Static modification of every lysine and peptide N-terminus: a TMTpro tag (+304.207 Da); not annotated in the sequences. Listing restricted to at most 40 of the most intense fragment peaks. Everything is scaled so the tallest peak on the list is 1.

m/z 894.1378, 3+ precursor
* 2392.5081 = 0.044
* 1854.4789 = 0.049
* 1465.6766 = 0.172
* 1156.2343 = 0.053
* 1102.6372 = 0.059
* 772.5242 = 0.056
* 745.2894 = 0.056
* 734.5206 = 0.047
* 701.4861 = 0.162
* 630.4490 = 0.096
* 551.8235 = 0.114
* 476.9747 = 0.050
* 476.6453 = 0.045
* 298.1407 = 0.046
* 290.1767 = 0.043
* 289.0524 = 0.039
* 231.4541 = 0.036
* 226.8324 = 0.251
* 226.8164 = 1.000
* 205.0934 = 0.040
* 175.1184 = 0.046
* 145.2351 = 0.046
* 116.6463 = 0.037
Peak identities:
175.1184	y1
1465.6766	y13
630.4490	b3
701.4861	b4
772.5242	b5
1102.6372	b8
298.1407	int. PEA
First choice: LLVAASNELPEADSSLEALYDR
P(correct): 90%
Mods: only the fixed ones
Precursor mass error: -0.5 ppm
Share of listed intensity explained: 25%
Observed mass: 2679.392 Da

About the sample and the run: Protein cleavage by trypsin. Instrument = Orbitrap Fusion Lumos.